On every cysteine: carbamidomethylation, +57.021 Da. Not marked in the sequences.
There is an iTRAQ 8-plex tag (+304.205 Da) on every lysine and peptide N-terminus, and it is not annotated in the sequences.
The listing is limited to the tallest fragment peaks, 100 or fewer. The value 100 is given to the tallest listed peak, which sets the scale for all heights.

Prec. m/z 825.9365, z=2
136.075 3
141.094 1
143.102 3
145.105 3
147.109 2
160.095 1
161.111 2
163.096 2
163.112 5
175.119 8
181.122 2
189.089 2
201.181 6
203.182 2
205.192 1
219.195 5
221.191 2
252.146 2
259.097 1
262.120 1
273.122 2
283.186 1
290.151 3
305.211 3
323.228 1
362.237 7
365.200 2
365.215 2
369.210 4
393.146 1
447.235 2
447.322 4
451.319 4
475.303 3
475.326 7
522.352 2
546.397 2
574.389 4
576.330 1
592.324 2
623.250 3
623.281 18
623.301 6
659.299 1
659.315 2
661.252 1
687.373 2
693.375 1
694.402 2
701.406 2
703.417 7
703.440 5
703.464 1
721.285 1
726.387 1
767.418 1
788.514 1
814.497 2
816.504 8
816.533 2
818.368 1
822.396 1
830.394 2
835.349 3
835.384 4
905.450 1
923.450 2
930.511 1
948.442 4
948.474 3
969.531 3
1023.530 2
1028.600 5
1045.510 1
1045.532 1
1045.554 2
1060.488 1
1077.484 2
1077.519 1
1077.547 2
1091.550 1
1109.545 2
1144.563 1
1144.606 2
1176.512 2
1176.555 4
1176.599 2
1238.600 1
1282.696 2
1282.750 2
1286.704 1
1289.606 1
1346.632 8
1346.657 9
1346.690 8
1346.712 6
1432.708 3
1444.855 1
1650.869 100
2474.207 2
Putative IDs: {"GLVELPDGFEDR": "99%"}
PTMs: only the fixed ones | Formula: C66[13C]7H115N18[15N]O24 | Precursor mass error: +1.0 ppm | Matched intensity: 50% | Bonds covered: 8 of 11 | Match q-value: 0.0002 | From protein: UDP-glycosyltransferases domain-containing protein (Ahy_A10g050770, A0A445BAG5) | Position in protein: 335-346 | Observed mass: 1649.858 Da | Order not fixed by the main ion series: P6-D7, G8-E10
Explained peaks: 175.119 = y1 | 290.151 = y2 | 623.281 = y5 | 835.349 = y7 | 948.442 = y8 | 1077.484 = y9 | 1176.555 = y10 | 362.237 = b1 | 475.326 = b2 | 574.389 = b3 | 703.440 = b4 | 816.504 = b5 | 1028.600 = b7 | 273.122 = y2-NH3 | 721.285 = y6-NH3 | 447.322 = a2 | 546.397 = a3 | 1650.869 = parent | 661.252 = internal PDGFED

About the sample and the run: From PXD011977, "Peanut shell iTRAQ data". The sample was obtained from Arachis hypogaea. The sample: run type: fraction series; material: shell; extract: high-pH reversed-phase peptide fraction; itraq channels: mixed treatment conditions. Enzymatic digestion was performed using trypsin. Instrument used: TripleTOF 5600.